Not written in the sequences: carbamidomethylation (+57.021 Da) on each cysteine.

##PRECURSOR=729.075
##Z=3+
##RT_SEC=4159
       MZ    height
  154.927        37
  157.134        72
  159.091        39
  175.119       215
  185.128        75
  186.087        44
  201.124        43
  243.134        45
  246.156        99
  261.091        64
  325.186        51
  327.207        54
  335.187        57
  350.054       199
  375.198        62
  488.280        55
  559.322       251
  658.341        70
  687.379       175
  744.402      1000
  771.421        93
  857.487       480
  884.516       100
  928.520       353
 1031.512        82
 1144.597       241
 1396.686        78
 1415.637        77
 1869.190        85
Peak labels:
157.134  int IA-CO
175.119  y1
185.128  int IA
186.087  int GQ
243.134  int EI
246.156  y2
261.091  int ME
335.187  y6-H2O²⁺
375.198  y3
488.280  y4
559.322  y5
687.379  y6
744.402  y7
771.421  b7
857.487  y8
884.516  b8
928.520  y9
1144.597  b10
Plausible peptides:
1. IKGITEEIMEIALGQALEAR, probability 0.99
Elemental formula: C95H165N25O31S
Calculated mass: 2184.1824 Da
Matched intensity: 81%
Backbone bonds with an ion: 12 of 19
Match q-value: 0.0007
Order not fixed by the main ion series: I1-E7, M9-E10

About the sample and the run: The proteins had been digested by trypsin. Instrument of acquisition: Q Exactive.